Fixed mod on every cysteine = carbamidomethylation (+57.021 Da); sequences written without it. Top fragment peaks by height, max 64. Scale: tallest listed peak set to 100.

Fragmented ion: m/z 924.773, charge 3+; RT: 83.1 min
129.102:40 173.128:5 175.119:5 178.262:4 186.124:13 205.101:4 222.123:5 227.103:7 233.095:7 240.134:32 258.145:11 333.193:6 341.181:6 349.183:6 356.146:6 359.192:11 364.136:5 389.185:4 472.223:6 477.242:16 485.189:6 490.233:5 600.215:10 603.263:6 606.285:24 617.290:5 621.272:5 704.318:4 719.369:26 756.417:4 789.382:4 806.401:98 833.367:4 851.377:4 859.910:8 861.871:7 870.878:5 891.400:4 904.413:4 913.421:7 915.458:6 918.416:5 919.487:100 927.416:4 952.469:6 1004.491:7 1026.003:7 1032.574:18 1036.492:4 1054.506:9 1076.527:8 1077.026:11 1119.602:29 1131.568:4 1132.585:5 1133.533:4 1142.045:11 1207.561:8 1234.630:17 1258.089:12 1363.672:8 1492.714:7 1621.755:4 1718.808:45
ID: EKTMMTFGKPEEEDSILSLEQSSR, near certain
Modifications: none | Formula: C116H190N30O44S2 | Calculated mass: 2771.2994 Da | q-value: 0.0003 | Protein: Condensin complex subunit 1 (YCS4, Q06156) | Residues the ladder does not order: E1-K2, G8-K9
Peak annotations: 175.119 y1, 186.124 internal-GK, 205.101 internal-TM-CO, 227.103 internal-PE, 233.095 internal-TM, 240.134 b2-H2O, 258.145 b2, 333.193 internal-FGK, 341.181 b3-H2O, 349.183 y3, 356.146 internal-PEE, 359.192 b3, 364.136 internal-TMM, 472.223 b4-H2O, 477.242 y4, 485.189 internal-PEEE, 490.233 b4, 600.215 internal-PEEED, 603.263 b5-H2O, 606.285 y5, 621.272 b5, 704.318 b6-H2O, 719.369 y6, 789.382 y7-NH3, 806.401 y7, 851.377 b7-H2O, 859.910 y15²⁺, 861.871 b15-H2O²⁺, 870.878 b15²⁺, 918.416 b16-H2O²⁺, 919.487 y8, 927.416 b16²⁺, 952.469 y17²⁺, 1026.003 y18²⁺, 1032.574 y9, 1036.492 b9-H2O, 1054.506 b9, 1076.527 y19²⁺, 1077.026 y19²⁺ M+1, 1119.602 y10, 1142.045 y20²⁺, 1207.561 y21²⁺, 1234.630 y11, 1258.089 y22²⁺, 1363.672 y12, 1492.714 y13, 1621.755 y14, 1718.808 y15

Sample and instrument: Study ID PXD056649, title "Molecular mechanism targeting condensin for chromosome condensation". Origin (species): Saccharomyces cerevisiae. Crosslinking mass spectrometry of recombinant budding yeast proteins to map how the shugoshin Sgo1 binds the condensin subunit Ycg1. Full-length Sgo1 with the condensin holo-complex, and an Sgo1 fragment (350-590) with a Ycg1-Brn1 subcomplex, were crosslinked with BS3 or EDC and the crosslinked bands were digested and analysed. Sample details: material: recombinant full-length Sgo1 with condensin holo-complex; treatment: BS3 crosslinking; extract: gel band, GluC then trypsin digest. The protease used was trypsin. The spectra were recorded on Orbitrap Fusion Lumos.